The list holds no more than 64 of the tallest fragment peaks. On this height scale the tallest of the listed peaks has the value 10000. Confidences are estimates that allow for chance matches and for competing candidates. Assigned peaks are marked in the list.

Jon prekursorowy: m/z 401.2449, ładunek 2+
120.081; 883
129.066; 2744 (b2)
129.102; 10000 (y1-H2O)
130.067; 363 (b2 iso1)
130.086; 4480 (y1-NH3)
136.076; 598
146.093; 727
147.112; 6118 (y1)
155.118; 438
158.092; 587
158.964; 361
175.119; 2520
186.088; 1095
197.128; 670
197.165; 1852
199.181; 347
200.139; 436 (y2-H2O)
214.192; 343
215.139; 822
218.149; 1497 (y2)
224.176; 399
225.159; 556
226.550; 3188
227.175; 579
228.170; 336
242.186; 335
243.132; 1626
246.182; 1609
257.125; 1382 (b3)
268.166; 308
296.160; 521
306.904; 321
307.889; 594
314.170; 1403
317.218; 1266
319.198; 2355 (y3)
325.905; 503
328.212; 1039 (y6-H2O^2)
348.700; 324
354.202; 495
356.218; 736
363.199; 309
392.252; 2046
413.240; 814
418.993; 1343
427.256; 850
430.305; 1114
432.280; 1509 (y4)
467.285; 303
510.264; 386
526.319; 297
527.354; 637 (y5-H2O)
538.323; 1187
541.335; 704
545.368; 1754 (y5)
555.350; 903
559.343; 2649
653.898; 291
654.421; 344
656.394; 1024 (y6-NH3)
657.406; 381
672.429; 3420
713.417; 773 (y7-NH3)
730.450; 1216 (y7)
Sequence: AGQLLTAK (high)
Precursor error: -0.4 ppm | Explained intensity: 46% | Bond coverage: 7 of 7 | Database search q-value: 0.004 | Source protein: Importin N-terminal domain-containing protein (FOMPIDRAFT_1141460, S8G104) | Order taken from the database: none

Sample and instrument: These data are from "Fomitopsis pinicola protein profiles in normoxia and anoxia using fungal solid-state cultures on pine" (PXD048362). Taxon: Fomitopsis pinicola. Digestion: trypsin. Data were collected on Orbitrap Exploris 480.